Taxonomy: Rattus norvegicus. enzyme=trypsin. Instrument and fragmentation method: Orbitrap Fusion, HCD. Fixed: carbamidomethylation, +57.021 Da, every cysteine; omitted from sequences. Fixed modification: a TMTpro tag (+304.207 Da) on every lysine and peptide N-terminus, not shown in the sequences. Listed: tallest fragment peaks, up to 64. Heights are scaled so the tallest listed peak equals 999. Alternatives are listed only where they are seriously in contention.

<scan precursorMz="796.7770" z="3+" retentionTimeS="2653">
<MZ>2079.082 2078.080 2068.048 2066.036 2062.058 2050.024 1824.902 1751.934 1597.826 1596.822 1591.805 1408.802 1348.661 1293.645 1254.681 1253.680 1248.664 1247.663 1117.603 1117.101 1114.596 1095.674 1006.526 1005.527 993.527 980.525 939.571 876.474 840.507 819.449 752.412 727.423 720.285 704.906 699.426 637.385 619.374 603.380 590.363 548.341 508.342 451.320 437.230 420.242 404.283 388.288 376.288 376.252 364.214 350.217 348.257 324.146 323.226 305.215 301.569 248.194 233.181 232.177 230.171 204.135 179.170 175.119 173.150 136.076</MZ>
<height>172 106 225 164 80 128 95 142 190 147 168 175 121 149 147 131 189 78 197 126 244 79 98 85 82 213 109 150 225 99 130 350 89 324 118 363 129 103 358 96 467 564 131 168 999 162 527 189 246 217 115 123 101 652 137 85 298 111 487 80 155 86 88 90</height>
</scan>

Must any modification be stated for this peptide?
No modification to report.

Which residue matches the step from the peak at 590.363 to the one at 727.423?
gap=137.060; residue=histidine (H); residue mass=137.059

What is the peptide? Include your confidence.
VWHLVRPTDEVDEGK (confident)

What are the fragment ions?
intact tag: 305.215
int(WH): 324.146
int(HLV): 350.217
b3++: 364.214
a1: 376.288
b1: 404.283
int(WHL): 437.230
y1: 451.320
y2: 508.342
b6++: 548.341
b2: 590.363
y3-H2O: 619.374
y3: 637.385
a3: 699.426
b9++: 704.906
b3: 727.423
y4: 752.412
b4: 840.507
b12++: 876.474
b5: 939.571
y6: 980.525
b6: 1095.674
y9: 1293.645
b9: 1408.802
b12: 1751.934